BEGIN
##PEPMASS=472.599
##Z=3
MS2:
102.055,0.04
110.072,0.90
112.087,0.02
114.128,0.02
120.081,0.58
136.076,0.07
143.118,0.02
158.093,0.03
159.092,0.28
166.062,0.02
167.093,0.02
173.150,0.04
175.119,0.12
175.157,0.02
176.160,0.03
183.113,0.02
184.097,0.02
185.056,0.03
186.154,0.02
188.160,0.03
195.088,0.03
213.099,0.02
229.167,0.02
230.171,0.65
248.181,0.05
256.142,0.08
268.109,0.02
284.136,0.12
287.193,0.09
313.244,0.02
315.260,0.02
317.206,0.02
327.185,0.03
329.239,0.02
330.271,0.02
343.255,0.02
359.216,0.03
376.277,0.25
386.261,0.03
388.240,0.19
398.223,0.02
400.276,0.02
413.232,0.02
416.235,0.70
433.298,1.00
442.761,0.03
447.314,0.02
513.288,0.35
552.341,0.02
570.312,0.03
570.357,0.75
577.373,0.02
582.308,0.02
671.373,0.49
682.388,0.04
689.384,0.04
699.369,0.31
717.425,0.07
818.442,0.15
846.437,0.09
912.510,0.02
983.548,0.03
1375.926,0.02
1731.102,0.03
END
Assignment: [TMT6plex]-GEPWFHGK[TMT6plex]
Match probability: 99%
Not ruled out: none
PTMs: a TMT 6/10/11-plex tag on the N-terminus and a TMT 6/10/11-plex tag on K8; Molecular formula: C62[13C]8H100N14[15N]2O15; Calculated mass: 1414.7763 Da; Bonds covered: 7 of 7; Protein's organism: Homo sapiens
Ions assigned: 376.277 -> y1+ | 433.298 -> y2+ | 570.357 -> y3+ | 717.425 -> y4+ | 359.216 -> y4++ | 287.193 -> b1+ | 416.235 -> b2+ | 513.288 -> b3+ | 699.369 -> b4+ | 846.437 -> b5+ | 398.223 -> b2-H2O+ | 388.240 -> a2+ | 671.373 -> a4+ | 818.442 -> a5+ | 167.093 -> internal HG-CO | 195.088 -> internal HG | 102.055 -> immonium E | 110.072 -> immonium H | 120.081 -> immonium F | 159.092 -> immonium W | 230.171 -> cleaved tag

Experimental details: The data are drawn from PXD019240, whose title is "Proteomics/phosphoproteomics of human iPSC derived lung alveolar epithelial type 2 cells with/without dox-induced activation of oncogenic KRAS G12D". This one is from Homo sapiens. Experimental condition: strain: iPSC line with NKX2-1 GFP and SFTPC tdTomato reporters; material: iPSC-derived alveolar epithelial type 2 cells; genotype: doxycycline-inducible KRAS G12D in AAVS1; extract: whole proteome; tmt mix: doxycycline vs vehicle. The digest was prepared with trypsin. Which instrument? Q Exactive HF-X. The software merged each recognised isotope cluster into one peak at charge 1.